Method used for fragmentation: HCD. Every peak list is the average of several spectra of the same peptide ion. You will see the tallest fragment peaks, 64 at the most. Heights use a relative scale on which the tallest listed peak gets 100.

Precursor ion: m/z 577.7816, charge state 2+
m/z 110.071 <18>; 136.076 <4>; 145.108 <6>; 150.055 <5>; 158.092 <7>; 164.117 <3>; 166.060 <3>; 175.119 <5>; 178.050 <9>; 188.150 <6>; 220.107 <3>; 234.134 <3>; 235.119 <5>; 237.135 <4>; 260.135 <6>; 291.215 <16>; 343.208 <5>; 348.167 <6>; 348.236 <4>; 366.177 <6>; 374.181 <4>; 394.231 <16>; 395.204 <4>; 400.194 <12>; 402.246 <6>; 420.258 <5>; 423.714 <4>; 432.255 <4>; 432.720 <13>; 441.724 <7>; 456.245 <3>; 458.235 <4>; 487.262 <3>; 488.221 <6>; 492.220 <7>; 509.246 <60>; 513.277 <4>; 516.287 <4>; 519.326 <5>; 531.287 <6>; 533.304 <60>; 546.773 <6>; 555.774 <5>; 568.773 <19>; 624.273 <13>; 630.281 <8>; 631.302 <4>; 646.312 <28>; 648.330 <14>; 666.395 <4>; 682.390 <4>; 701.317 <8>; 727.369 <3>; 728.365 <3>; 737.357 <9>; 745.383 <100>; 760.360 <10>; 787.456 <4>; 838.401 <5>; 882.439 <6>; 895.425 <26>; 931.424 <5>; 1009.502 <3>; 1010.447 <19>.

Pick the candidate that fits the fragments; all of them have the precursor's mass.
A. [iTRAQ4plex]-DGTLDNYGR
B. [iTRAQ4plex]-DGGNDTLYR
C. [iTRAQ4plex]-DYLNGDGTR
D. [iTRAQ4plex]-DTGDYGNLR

Best fit: A

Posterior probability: 99%
Fragment annotation: 136.076 [immonium Y], 145.108 [cleaved tag], 158.092 [y1-NH3+], 175.119 [y1+], 260.135 [b1+], 395.204 [y3+], 400.194 [b3-H2O+], 492.220 [y4-NH3+], 509.246 [y4+], 513.277 [b4-H2O+], 531.287 [b4+], 568.773 [precursor-H2O++], 624.273 [y5+], 646.312 [b5+], 737.357 [y6+], 760.360 [b6+], 838.401 [y7+], 895.425 [y8+]